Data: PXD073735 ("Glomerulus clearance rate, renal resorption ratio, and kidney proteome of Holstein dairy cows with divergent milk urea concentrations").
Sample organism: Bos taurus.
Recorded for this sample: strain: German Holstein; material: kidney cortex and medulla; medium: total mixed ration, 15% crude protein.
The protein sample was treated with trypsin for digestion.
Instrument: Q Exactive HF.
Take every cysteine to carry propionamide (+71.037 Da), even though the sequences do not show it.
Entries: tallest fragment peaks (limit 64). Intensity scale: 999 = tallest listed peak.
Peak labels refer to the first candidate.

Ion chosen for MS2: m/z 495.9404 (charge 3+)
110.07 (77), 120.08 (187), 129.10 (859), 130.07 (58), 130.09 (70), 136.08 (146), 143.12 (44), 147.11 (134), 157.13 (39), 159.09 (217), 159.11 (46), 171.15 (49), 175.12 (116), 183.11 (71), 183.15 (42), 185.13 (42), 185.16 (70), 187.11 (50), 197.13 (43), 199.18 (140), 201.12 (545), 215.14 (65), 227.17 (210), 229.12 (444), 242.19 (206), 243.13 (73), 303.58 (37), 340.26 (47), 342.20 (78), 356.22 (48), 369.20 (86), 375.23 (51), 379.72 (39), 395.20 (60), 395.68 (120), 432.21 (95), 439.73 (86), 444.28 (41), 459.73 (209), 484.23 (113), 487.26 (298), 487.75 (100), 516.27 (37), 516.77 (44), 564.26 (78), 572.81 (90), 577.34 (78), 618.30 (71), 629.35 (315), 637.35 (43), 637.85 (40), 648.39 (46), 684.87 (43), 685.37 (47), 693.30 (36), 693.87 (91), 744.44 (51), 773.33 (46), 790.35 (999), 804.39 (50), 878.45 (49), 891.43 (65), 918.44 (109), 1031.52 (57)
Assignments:
mz,ion
175.12,y1
564.26,y4
693.30,y5
790.35,y6
395.68,y6(2+)
918.44,y7
459.73,y7(2+)
1031.52,y8
516.27,y8(2+)
572.81,y9(2+)
629.35,y10(2+)
693.87,y11(2+)
229.12,b2
342.20,b3
773.33,y6-NH3
684.87,y11-H2O(2+)
685.37,y11-NH3(2+)
201.12,a2
199.18,internal LL-CO
215.14,internal EL-CO
227.17,internal LL
242.19,internal LK
243.13,internal EL
340.26,internal LLL
356.22,internal ELL
516.77,y8(2+) 13C
Peptide candidates:
1) VELLLKPESQCR - 99%
Mods: only the fixed ones
Explained intensity: 53%
Bond coverage: 9 of 11
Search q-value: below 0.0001
Precursor neutral mass: 1484.799 Da
Order taken from the database: S9-C11